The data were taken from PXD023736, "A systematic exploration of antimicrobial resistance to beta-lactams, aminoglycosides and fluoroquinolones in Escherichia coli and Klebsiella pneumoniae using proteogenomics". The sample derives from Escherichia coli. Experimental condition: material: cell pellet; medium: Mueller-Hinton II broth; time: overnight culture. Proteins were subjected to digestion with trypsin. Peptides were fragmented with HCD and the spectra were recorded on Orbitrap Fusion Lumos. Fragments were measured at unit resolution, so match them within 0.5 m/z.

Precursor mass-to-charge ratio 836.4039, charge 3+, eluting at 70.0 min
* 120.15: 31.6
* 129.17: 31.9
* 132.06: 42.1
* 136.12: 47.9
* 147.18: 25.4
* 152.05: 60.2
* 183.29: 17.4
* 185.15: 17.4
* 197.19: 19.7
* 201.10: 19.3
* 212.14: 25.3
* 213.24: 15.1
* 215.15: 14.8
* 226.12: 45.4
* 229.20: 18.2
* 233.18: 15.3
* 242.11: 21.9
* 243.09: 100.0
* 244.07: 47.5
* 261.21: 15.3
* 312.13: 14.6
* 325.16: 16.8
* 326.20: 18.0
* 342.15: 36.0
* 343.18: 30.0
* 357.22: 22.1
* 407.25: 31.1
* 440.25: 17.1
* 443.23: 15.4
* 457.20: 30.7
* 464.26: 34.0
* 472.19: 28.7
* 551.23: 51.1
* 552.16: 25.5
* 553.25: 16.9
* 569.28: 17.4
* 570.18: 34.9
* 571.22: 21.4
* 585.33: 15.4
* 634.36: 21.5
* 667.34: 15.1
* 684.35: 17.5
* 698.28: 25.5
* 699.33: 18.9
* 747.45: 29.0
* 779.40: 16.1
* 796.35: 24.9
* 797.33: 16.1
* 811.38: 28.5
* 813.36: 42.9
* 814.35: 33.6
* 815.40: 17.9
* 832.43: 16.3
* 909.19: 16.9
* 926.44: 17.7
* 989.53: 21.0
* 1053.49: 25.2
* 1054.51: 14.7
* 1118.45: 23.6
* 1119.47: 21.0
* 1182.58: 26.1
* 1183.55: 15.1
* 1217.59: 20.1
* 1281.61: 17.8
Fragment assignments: y1 +K = 147.18, y3 +PY = 407.25, y4 +G = 464.26, y5 +S = 551.23, y6 +M[+15.9949] = 698.28, y7 +L = 811.38, y9 +NQ = 1053.49, y10 +E = 1182.58, y11 +V = 1281.61, b2 +NQ = 243.09, b3 +V = 342.15, b4 +D = 457.20, b5 +I = 570.18, b6 +N = 684.35, b7 +E = 813.36, b8 +I = 926.44, y1-H2O = 129.17, b3-NH3 = 325.16, b4-NH3 = 440.25, b6-NH3 = 667.34, b7-NH3 = 796.35, a2 = 215.15, Y immonium = 136.12, b7-NH3 iso1 = 797.33, y10 iso1 = 1183.55
ID: NQVDINEIQTAVENQLM[+15.9949]SGPYK
Match probability: 99%
Formula: C106H171N29O39S; Share of listed intensity explained: 45%; Cleavages seen: 16 of 21; Protein match: Anaerobic ribonucleoside-triphosphate reductase (nrdD, P28903); Position in protein: 54-75; Protein's organism: Escherichia coli; Measured neutral mass: 2506.190 Da; Residues the ladder does not order: N1-Q2, Q9-A11, N14-Q15, P20-Y21